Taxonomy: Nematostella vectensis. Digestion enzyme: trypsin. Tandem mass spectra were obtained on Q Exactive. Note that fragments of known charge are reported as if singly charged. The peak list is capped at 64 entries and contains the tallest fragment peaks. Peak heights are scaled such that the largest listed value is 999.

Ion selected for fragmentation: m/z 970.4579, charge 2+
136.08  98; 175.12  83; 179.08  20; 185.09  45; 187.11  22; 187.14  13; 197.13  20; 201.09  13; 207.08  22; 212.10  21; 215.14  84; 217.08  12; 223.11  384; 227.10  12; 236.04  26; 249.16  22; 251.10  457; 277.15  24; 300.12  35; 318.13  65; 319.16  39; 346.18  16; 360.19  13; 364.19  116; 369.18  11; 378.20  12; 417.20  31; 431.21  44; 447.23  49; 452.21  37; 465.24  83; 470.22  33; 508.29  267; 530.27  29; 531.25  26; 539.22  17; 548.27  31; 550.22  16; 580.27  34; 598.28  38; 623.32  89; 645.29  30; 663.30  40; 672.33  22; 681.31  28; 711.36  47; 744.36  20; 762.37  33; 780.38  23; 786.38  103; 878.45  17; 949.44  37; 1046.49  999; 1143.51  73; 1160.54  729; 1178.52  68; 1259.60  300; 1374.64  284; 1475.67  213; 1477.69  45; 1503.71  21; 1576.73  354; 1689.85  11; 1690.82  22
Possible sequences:
* SYITTDVNPYYDSFVR (0.99)
Formula: C89H126N20O29
Precursor mass error: +0.7 ppm
Share of listed intensity explained: 88%
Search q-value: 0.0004
Residues whose order the peaks leave open: S1-Y2, S13-V15
Peak annotations:
136.08  98 Imm-Y; 175.12  83 y_1; 179.08  20 ?; 185.09  45 ?; 187.11  22 ?; 187.14  13 int(IT-CO); 197.13  20 int(IT-H2O); 201.09  13 ?; 207.08  22 ?; 212.10  21 int(NP); 215.14  84 int(IT); 217.08  12 int(TD); 223.11  384 a_2; 227.10  12 ?; 236.04  26 ?; 249.16  22 int(YI-CO); 251.10  457 b_2; 277.15  24 int(YI); 300.12  35 int(TTD-H2O); 318.13  65 int(TTD); 319.16  39 ?; 346.18  16 b_3-H2O; 360.19  13 int(YIT-H2O); 364.19  116 b_3; 369.18  11 ?; 378.20  12 int(YIT); 417.20  31 int(TTDV); 431.21  44 int(ITTD); 447.23  49 b_4-H2O; 452.21  37 ?; 465.24  83 b_4; 470.22  33 ?; 508.29  267 y_4; 530.27  29 ?; 531.25  26 ?; 539.22  17 int(PYYD); 548.27  31 b_5-H2O; 550.22  16 ?; 580.27  34 ?; 598.28  38 ?; 623.32  89 y_5; 645.29  30 ?; 663.30  40 b_6-H2O; 672.33  22 ?; 681.31  28 b_6; 711.36  47 ?; 744.36  20 ?; 762.37  33 b_7-H2O; 780.38  23 b_7; 786.38  103 y_6; 878.45  17 ?; 949.44  37 y_7; 1046.49  999 y_8; 1143.51  73 y_9-NH3; 1160.54  729 y_9; 1178.52  68 ?; 1259.60  300 y_10; 1374.64  284 y_11; 1475.67  213 y_12; 1477.69  45 ?; 1503.71  21 ?; 1576.73  354 y_13; 1689.85  11 ?; 1690.82  22 ?